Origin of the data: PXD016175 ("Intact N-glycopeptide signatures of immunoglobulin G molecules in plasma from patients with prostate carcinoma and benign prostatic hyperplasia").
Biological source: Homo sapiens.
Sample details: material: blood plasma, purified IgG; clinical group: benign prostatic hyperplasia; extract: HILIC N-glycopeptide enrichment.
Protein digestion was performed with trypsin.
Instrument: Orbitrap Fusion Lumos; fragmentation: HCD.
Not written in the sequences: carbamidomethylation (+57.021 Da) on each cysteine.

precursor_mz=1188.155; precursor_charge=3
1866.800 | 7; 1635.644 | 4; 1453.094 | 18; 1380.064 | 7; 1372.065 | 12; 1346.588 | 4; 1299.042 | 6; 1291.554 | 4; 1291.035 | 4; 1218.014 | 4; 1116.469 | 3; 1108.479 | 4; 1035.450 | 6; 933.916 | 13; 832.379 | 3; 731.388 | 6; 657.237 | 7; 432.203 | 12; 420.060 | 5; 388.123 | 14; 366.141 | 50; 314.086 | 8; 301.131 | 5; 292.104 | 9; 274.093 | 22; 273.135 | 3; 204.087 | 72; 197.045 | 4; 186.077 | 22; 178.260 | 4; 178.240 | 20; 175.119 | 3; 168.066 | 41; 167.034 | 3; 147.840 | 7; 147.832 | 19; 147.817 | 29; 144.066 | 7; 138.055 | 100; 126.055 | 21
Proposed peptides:
- HYTN(HexNAc4Hex4Fuc1NeuAc1)SSQDVTVPCR as its M+1 isotope | fairly confident
Mods: an N-glycan of composition HexNAc4Hex4Fuc1NeuAc1 on N4
Formula: C141H225N27O77S
Cleavages seen: 4 of 13
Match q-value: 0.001
Neutral mass: 3561.443 Da (M+1 peak)
Order not shown by the fragments: H1-Y2, T3-D8, V9-V11, P12-C13
Assignments: 138.055 ox HexNAc fragment; 144.066 ox HexNAc fragment; 168.066 ox HexNAc-2H2O; 175.119 y1; 186.077 ox HexNAc-H2O; 204.087 ox HexNAc; 273.135 a2; 274.093 ox NeuAc-H2O; 292.104 ox NeuAc; 301.131 b2; 366.141 ox HexHexNAc; 432.203 y3; 657.237 ox HexHexNAcNeuAc; 731.388 y6; 832.379 Y0^2; 933.916 Y1^2; 1035.450 Y2^2; 1108.479 Y2+Fuc^2; 1116.469 b10-NH3; 1346.588 y12-NH3; 1866.800 Y1